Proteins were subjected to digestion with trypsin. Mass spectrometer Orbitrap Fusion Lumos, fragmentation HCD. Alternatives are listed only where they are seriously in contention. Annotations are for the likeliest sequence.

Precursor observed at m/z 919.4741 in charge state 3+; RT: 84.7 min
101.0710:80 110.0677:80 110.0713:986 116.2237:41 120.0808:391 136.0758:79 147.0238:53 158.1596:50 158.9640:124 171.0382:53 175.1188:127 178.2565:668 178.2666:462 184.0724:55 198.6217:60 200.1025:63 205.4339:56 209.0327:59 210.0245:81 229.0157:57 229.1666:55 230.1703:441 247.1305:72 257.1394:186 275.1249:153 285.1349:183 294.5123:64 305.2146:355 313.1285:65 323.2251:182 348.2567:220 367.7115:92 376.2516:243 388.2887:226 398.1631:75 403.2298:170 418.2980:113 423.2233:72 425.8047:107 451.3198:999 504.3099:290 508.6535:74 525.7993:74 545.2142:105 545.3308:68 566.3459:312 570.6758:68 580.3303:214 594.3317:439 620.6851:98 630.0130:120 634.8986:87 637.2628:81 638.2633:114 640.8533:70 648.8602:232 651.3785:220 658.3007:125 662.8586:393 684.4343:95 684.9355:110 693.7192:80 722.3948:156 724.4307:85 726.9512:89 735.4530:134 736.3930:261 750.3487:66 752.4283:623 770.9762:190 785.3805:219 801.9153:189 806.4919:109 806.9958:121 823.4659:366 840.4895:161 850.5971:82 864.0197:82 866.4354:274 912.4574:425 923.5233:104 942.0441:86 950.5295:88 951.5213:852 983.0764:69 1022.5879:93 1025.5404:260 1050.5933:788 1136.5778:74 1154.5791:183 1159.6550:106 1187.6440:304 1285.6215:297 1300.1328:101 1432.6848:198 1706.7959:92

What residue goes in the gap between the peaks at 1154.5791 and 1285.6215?
The observed gap, 131.0424, agrees with the residue mass of methionine (M), 131.0405.

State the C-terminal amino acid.
K, that is, lysine.

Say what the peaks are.
451.32,y1 +K[TMTpro]
566.35,y2 +D
912.46,y4 +C[Carbamidomethyl]W
1025.54,y5 +L
1154.58,y6 +E
1285.62,y7 +M
1432.68,y8 +F
785.38,y9²⁺ +H
1706.80,y10 +H
376.25,b1 +[TMTpro]-A
504.31,b2 +Q
651.38,b3 +F
752.43,b4 +T
823.47,b5 +A
951.52,b6 +Q
1050.59,b7 +V
1187.64,b8 +H
594.33,b8²⁺
662.86,b9²⁺ +H
736.39,b10²⁺ +F
801.92,b11²⁺ +M
866.44,b12²⁺ +E
367.71,y3-H2O²⁺
1136.58,y6-H2O
348.26,a1
724.43,a4
923.52,a6
1159.66,a8
200.10,internal AQ
247.13,internal HH-CO
257.14,internal HF-CO
275.12,internal HH
285.13,internal HF
545.21,internal HFME
101.07,imm. Q
110.07,imm. H
120.08,imm. F
305.21,whole tag

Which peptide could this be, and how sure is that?
#1 [TMTpro]-AQFTAQVHHFMELC[Carbamidomethyl]WDK[TMTpro] 99%

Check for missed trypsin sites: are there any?
None were missed.

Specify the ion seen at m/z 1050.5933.
That peak, m/z 1050.5933, is b7: the first 7 residues (AQFTAQV), charge 1+.

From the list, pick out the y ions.
y1, y2, y4, y5, y6, y7, y8, y9 and y10.

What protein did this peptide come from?
Mitochondrial import inner membrane translocase subunit Tim8 B (Timm8b, P62077), residues 23 to 39.